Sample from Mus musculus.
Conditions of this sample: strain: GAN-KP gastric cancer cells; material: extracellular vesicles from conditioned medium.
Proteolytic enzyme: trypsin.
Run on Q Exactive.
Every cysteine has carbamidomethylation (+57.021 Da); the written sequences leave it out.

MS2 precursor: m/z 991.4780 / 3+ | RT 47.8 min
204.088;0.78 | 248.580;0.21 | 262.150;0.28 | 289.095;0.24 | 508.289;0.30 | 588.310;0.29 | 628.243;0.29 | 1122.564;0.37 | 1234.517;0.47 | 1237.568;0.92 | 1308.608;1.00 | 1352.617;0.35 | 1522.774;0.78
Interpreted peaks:
| m/z | ion |
|---|---|
| 262.15 | y2 +SR |
| 508.29 | y4 +FV |
| 1122.56 | y9 |
| 1237.57 | y10 +D |
| 1308.61 | y11 +A |
| 1522.77 | y13 +TI |
| 628.24 | b5 |
| 1234.52 | b11-H2O |
| 289.10 | int CQ |
Ranked matches:
* (pyro)-QVCQELDHSATVVTIADENENKFVSR: fairly high
Molecular formula: C125H198N36O46S
Theoretical neutral mass: 2971.3982 Da
Bonds covered: 7 of 25
Taxon: Mus musculus
Neutral mass: 2971.412 Da
Residues the ladder does not order: Q1-E5, L6-V13, T14-I15, E18-K22, F23-V24, S25-R26